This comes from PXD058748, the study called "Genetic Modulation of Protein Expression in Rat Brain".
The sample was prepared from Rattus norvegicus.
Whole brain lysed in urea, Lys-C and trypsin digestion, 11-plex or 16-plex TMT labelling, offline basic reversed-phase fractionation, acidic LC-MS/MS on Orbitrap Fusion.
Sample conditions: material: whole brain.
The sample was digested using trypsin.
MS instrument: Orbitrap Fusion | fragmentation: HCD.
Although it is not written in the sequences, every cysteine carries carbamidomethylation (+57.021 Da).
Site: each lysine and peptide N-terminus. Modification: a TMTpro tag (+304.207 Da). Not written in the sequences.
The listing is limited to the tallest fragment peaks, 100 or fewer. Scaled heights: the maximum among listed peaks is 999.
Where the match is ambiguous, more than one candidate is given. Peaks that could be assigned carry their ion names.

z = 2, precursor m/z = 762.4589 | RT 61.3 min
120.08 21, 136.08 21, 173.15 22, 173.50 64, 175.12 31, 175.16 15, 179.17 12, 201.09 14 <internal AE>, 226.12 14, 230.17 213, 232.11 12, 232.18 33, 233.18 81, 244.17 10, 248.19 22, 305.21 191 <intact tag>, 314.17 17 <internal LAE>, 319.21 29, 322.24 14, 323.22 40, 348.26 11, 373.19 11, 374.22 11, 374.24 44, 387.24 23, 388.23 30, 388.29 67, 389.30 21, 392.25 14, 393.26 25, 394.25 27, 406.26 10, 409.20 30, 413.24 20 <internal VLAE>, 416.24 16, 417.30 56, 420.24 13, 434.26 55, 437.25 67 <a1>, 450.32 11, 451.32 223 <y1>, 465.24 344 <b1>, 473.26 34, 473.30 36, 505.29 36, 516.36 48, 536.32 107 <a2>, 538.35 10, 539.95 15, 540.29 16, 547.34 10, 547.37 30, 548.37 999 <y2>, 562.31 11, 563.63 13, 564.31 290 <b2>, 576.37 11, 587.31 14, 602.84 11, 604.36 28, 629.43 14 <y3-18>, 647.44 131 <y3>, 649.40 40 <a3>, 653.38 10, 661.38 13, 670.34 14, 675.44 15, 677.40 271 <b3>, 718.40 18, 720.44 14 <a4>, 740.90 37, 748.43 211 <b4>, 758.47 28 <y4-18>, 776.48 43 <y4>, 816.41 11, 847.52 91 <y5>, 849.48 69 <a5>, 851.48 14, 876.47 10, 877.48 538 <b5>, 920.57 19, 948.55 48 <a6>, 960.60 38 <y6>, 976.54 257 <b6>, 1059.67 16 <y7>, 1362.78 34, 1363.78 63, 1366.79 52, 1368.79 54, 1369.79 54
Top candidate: CVLAEVPK [99%]
Elemental formula: C56[13C]14H120N12[15N]4O18S
Monoisotopic mass: 1522.9038 Da
Precursor error: -0.4 ppm
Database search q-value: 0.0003
Protein match: Copine-7 (Cpne7, H1UBN0)
Organism: Rattus norvegicus
Neutral mass: 1522.903 Da
Residues the ladder does not order: none